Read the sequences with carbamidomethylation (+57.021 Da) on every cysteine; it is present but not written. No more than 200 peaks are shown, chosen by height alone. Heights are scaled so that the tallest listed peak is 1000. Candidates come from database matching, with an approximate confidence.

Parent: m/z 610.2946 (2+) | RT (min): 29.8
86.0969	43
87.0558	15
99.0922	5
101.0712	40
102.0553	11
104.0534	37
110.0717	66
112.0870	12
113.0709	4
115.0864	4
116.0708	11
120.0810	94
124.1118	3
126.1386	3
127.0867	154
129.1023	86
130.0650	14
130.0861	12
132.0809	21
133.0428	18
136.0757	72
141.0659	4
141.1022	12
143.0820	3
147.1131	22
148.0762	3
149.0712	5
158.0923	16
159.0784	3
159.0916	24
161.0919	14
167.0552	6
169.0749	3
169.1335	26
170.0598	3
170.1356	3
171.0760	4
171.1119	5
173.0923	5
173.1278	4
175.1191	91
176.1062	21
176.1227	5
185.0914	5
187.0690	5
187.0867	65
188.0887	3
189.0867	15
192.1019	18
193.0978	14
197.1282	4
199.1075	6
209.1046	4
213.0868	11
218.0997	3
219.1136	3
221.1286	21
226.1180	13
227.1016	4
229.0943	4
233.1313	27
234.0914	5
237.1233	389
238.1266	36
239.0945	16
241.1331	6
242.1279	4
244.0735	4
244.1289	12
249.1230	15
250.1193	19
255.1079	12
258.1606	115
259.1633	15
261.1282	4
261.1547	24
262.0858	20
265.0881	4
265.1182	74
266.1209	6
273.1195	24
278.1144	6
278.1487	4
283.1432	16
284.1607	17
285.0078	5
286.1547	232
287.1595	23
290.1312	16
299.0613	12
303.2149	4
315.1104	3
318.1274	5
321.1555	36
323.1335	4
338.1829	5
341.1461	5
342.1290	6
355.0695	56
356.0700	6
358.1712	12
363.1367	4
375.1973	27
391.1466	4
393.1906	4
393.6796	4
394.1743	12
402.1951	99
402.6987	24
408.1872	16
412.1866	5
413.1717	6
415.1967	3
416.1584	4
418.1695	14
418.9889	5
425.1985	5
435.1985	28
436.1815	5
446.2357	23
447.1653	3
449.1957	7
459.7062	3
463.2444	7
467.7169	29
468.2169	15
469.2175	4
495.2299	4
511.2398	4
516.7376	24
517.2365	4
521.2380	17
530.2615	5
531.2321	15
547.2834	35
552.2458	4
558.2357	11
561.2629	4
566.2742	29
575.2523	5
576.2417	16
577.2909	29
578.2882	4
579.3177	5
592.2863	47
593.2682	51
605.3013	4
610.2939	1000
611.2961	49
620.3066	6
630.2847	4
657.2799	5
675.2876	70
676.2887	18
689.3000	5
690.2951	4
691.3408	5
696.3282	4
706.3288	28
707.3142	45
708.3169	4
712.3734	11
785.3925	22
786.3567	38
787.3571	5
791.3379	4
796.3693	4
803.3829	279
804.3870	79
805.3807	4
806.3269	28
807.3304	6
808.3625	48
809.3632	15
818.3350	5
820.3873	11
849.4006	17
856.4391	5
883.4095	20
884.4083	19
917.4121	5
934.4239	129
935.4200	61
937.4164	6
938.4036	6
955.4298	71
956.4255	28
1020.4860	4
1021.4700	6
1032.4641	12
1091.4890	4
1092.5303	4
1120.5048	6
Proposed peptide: VWMPENCRK
Reliability: 0.90
Lower-ranked matches: none found
Modified residues: only the fixed ones
Precursor mass error: +8.9 ppm
Explained intensity: 46%
Bond coverage: 8 of 8
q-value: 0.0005
Precursor neutral mass: 1218.575 Da
Explained peaks: Imm-N (87.06), Imm-E (102.06), Imm-M (104.05), Imm-R-NH3 (112.09), y1-H2O (129.10), y1-NH3 (130.09), Imm-C(cam) (133.04), y1 (147.11), Imm-W (159.09), a2 (258.16), a2 isotope (259.16), b2 (286.15), b2 isotope (287.16), y2 (303.21), PEN-H2O internal (323.13), PEN internal (341.15), y6-H2O^2+ (393.19), y6-NH3^2+ (393.68), y6^2+ (402.20), y6^2+ isotope (402.70), y3 (463.24), y7^2+ (467.72), y7^2+ isotope (468.22), y8-NH3^2+ (552.25), y4 (577.29), prec^2+ (610.29), PENCR internal (657.28), y5-NH3 (689.30), y5 (706.33), y6-NH3 (786.36), y6-NH3 isotope (787.36), y6 (803.38), y6 isotope (804.39), y7 (934.42), y7 isotope (935.42), y8 (1120.50)

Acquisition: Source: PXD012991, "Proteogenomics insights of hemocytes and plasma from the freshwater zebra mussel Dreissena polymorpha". Taxonomy: Dreissena polymorpha. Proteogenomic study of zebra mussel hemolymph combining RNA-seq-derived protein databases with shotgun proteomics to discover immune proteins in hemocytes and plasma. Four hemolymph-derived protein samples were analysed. The sample was digested using trypsin. The measurements were made on Q Exactive.